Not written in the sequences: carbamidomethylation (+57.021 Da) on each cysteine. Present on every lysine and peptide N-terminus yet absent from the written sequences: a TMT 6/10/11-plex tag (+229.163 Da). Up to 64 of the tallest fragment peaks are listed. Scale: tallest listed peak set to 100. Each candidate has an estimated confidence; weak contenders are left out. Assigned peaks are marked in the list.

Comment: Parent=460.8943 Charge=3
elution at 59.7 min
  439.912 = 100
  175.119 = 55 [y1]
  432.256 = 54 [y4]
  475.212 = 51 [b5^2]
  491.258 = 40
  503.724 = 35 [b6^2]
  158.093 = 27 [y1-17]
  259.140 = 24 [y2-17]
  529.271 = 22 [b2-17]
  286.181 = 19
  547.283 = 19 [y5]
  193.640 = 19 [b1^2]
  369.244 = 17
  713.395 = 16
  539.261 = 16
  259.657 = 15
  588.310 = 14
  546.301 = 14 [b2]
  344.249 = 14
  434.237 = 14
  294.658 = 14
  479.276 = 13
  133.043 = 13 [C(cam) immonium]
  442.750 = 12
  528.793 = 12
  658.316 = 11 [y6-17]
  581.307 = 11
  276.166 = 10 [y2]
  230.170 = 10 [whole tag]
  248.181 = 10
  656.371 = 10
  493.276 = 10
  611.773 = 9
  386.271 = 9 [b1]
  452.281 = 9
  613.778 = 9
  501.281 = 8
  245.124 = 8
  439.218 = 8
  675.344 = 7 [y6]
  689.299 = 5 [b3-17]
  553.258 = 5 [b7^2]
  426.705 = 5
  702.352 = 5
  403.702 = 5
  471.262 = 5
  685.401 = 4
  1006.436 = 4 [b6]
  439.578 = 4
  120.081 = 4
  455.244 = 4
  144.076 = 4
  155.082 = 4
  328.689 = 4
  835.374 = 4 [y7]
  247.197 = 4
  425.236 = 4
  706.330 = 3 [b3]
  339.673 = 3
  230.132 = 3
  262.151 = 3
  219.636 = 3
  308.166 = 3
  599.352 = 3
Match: RCCQDGVTR (prob. 0.99)
Calculated mass: 1379.6601 Da; Precursor error: +0.7 ppm; Matched intensity: 46%; Backbone bonds with an ion: 8 of 8; Neutral mass: 1379.661 Da; Order not shown by the fragments: none

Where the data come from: Sample source (organism): Homo sapiens. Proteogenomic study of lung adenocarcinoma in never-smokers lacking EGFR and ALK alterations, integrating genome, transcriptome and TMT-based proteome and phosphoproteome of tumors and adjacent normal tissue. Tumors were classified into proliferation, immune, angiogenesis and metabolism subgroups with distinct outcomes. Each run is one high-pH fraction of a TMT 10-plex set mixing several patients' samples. Sample details: material: lung tissue; clinical group: never-smoker lung adenocarcinoma without EGFR or ALK alteration; extract: tryptic peptides, high-pH reversed-phase fraction, global proteome; fraction: 15. Enzymatic digestion was performed using trypsin. These are HCD spectra acquired on Q Exactive.